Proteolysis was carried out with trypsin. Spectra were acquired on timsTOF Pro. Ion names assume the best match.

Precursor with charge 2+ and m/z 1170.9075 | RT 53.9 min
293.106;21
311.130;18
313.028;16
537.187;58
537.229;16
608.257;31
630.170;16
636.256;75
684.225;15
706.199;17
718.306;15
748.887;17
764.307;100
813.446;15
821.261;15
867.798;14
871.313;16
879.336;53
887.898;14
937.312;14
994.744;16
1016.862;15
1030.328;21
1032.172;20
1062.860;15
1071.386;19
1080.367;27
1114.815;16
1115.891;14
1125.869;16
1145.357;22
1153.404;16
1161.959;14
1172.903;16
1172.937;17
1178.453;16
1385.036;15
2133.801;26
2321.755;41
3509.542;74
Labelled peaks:
| m/z | ion |
|---|---|
| 311.130 | y2 |
| 684.225 | y5 |
| 1030.328 | y8 |
| 1145.357 | y9 |
| 537.187 | b4 |
| 636.256 | b5 |
| 764.307 | b7 |
| 879.336 | b8 |
| 1178.453 | b11-18 |
| 608.257 | a5 |
Proposed peptide: DYEEVGADSTEDC[Carbamidomethyl]GEDEEEY - 90%
Calculated monoisotopic mass: 2339.8020 Da
Matched intensity: 41%
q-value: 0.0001